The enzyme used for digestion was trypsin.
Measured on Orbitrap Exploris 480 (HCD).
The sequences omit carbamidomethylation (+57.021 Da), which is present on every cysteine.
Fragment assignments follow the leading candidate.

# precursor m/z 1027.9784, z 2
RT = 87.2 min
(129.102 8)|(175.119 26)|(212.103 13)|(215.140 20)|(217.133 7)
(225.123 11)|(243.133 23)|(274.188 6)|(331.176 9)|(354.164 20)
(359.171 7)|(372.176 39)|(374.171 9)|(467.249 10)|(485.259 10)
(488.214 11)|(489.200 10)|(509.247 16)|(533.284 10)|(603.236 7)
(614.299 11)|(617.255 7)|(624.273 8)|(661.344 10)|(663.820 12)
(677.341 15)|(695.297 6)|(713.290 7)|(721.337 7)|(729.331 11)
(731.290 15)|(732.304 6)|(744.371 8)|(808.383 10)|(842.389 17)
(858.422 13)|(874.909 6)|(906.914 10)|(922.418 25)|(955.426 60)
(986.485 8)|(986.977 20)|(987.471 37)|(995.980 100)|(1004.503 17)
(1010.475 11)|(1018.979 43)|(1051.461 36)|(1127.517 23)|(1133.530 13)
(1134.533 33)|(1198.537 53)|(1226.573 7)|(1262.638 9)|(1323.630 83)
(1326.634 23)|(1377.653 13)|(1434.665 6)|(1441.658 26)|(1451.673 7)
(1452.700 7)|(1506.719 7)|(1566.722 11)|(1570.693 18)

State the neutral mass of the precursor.
From (m/z − 1.00728) × 2 we get 2053.942 Da.

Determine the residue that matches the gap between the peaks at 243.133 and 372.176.
Measured gap 129.043 versus residue mass 129.043: a match to glutamate (E).

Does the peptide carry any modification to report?
Yes. Modification(s): oxidation on M11.

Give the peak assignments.
175.12 (y1) | 274.19 (y2) | 533.28 (y4) | 661.34 (y6) | 808.38 (y7) | 922.42 (y8) | 1051.46 (y9) | 1198.54 (y10) | 1326.63 (y11) | 663.82 (y11++) | 1441.66 (y12) | 721.34 (y12++) | 1570.69 (y13) | 842.39 (y14++) | 906.91 (y15++) | 243.13 (b2) | 372.18 (b3) | 485.26 (b4) | 614.30 (b5) | 729.33 (b6) | 1004.50 (b8) | 1133.53 (b9) | 858.42 (y8-CH4SO) | 1134.53 (y10-CH4SO) | 1377.65 (y12-CH4SO) | 225.12 (b2-H2O) | 354.16 (b3-H2O) | 467.25 (b4-H2O) | 986.49 (b8-H2O) | 987.47 (b8-NH3) | 215.14 (a2) | 995.98 (precursor-CH4SO++) | 1018.98 (precursor-H2O++)

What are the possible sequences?
1) EIELEDKFENM(ox)GAQMVR (0.90)
2) EIELEDKFENMGAQM(ox)VR (0.10)
Localization is not certain.

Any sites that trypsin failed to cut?
The sequence shows 1: after K7.

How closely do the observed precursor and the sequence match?
The calculated m/z equals 1027.9797; accordingly, the error equals -1.3 ppm.